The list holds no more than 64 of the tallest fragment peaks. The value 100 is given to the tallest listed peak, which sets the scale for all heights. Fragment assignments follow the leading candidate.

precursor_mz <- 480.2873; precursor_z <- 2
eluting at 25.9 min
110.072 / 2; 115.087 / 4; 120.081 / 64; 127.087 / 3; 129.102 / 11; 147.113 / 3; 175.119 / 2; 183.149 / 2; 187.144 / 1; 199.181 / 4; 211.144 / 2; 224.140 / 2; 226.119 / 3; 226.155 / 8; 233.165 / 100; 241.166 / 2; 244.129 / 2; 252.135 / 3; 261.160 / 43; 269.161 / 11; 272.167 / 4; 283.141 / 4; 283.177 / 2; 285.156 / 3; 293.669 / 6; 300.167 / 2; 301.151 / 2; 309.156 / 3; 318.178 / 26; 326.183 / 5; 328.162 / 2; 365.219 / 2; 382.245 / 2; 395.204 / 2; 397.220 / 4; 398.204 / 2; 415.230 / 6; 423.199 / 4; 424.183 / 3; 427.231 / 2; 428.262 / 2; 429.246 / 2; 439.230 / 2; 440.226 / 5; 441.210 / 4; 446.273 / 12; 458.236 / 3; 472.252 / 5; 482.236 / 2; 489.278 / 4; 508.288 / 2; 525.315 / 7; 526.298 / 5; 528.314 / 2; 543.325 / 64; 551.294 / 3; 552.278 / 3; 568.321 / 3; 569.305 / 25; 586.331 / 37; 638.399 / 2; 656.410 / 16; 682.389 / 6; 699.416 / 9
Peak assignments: [(147.113, "y1"), (318.178, "y3"), (446.273, "y4"), (543.325, "y5"), (272.167, "y5++"), (656.410, "y6"), (699.416, "b6"), (129.102, "y1-H2O"), (244.129, "y2-NH3"), (300.167, "y3-H2O"), (301.151, "y3-NH3"), (428.262, "y4-H2O"), (429.246, "y4-NH3"), (526.298, "y5-NH3"), (682.389, "b6-NH3"), (183.149, "IP-CO internal"), (211.144, "IP internal"), (226.155, "PK internal"), (283.177, "PKG internal"), (397.220, "PKGN internal"), (120.081, "immonium F")]
Interpretation: [+43.0058]-FLIPKGNK, probability 85%
Calculated monoisotopic mass: 958.5600 Da
From protein: Tyrosinase copper-binding domain-containing protein (O3P69_015327, A0AAW0T6A2)
Organism: Scylla paramamosain
Observed mass: 958.560 Da

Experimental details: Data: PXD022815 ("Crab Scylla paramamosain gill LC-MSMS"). Sample organism: Scylla paramamosain. enzyme=trypsin. Which instrument and fragmentation? Orbitrap Fusion Lumos and HCD.